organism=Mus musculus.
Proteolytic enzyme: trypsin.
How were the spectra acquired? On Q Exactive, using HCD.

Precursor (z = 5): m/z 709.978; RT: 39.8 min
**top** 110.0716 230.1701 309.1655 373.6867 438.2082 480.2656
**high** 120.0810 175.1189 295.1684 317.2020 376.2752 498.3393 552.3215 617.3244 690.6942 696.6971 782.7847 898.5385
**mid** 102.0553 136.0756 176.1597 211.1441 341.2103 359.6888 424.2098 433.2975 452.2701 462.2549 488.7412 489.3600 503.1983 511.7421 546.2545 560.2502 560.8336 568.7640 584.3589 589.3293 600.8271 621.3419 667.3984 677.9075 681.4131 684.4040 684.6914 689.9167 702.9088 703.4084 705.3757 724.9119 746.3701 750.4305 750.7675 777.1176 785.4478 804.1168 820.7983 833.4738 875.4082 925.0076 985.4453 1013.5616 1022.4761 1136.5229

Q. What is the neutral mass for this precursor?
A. Applying (m/z − 1.00728) × 5 yields 3544.854 Da.

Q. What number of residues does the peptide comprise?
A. Length: 24 residues.

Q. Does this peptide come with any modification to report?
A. Reportable modification: yes; a TMT 6/10/11-plex tag on the N-terminus, a TMT 6/10/11-plex tag on K10, oxidation on M13 and a TMT 6/10/11-plex tag on K14.

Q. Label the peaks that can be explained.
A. imm E = 102.0553, imm H = 110.0716, imm F = 120.0810, imm Y = 136.0756, y_1 = 175.1189, internal PL = 211.1441, cleaved tag = 230.1701, b_3++ = 309.1655, b_1 = 317.2020, b_4++ = 373.6867, b_5++ = 438.2082, a_2 = 452.2701, b_2-H2O = 462.2549, b_2 = 480.2656, y_4 = 498.3393, b_6++ = 511.7421, b_7-NH3++ = 560.2502, b_7++ = 568.7640, internal PK[TMT6plex]E = 584.3589, a_3 = 589.3293, b_3 = 617.3244, internal PPK[TMT6plex]E = 681.4131, y_6 = 684.4040, b_4 = 746.3701, y_7 = 785.4478, y_17+++ = 804.1168, b_5 = 875.4082, y_8 = 898.5385, y_9 = 1013.5616, b_6 = 1022.4761, b_7 = 1136.5229

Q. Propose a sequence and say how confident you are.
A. [TMT6plex]-SYHEEFNPPK[TMT6plex]EPM[Oxidation]K[TMT6plex]DDITGEPLIR
How sure: 0.99